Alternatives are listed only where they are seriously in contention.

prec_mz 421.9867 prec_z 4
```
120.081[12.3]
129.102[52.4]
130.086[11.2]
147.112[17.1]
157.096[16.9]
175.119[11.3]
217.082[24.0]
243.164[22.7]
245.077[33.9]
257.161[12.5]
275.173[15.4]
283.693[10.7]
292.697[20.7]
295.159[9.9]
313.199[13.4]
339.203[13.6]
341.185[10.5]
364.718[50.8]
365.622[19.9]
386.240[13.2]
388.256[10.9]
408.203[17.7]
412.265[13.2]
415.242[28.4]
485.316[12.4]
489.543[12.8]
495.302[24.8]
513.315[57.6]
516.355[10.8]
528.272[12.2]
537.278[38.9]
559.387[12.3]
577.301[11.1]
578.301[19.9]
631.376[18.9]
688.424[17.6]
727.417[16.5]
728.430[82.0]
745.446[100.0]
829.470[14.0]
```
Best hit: GVRVTVDETPDKIGAK
Estimated confidence: firm, 99%
Molecular formula: C72H125N21O25 | Theoretical neutral mass: 1683.9155 Da | Error: +1.3 ppm | Bond coverage: 13 of 15 | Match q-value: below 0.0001 | Source protein: Threonine--tRNA ligase (thrS, B2UMJ4) | Position in protein: 555-570 | Observed mass: 1683.918 Da
Assigned peaks:
  129.10 a2
  130.09 y1-NH3
  147.11 y1
  157.10 b2
  217.08 int DE-CO
  245.08 int DE
  257.16 b5^2
  275.17 y3
  313.20 b3
  364.72 y7^2
  388.26 y4
  412.27 b4
  415.24 y8^2
  485.32 a5
  495.30 b5-H2O
  513.32 b5
  516.36 y5
  528.27 y10-H2O^2
  537.28 y10^2
  578.30 y11-NH3^2
  631.38 y6
  727.42 b7
  728.43 y7
  829.47 y8

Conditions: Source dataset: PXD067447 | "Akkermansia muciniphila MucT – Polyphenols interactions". The sample was sourced from Akkermansia muciniphila ATCC BAA-835. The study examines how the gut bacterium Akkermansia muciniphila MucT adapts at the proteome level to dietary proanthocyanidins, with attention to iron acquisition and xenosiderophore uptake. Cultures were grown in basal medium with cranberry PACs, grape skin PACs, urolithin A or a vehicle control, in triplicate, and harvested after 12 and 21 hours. The sample: strain: MucT (ATCC BAA-835); material: cells; medium: basal medium; treatment: vehicle control; time: 12 h. Peptides were produced with trypsin as the protease. Recorded with HCD fragmentation (instrument: Orbitrap Exploris 480).